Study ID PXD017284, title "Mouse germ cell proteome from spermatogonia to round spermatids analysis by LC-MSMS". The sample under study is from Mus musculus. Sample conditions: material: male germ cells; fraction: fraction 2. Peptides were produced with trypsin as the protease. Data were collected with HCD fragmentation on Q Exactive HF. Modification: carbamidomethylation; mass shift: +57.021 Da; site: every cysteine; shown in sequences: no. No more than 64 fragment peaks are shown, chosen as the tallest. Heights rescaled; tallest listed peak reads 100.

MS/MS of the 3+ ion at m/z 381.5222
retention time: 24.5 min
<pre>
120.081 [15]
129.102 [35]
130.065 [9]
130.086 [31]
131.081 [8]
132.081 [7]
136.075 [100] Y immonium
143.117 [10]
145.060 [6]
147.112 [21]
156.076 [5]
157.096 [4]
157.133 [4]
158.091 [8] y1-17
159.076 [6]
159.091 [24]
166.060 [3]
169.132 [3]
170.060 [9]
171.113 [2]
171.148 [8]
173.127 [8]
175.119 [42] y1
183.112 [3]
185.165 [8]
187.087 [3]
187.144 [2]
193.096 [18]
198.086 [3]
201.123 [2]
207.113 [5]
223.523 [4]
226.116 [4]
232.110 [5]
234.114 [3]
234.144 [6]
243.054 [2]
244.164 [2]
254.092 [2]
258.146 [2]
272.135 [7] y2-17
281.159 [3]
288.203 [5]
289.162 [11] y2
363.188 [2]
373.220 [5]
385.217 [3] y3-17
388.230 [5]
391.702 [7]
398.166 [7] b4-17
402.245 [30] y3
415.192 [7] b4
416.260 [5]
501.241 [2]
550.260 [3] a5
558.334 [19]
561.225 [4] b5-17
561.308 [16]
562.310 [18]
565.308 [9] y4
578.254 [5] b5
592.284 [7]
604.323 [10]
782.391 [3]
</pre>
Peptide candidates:
#1 KGDNYYLNR (99%)
PTMs: none; Molecular formula: C50H75N15O16; Theoretical neutral mass: 1141.5516 Da; Protein's organism: Mus musculus; Measured neutral mass: 1141.545 Da; Order taken from the database: K1-N4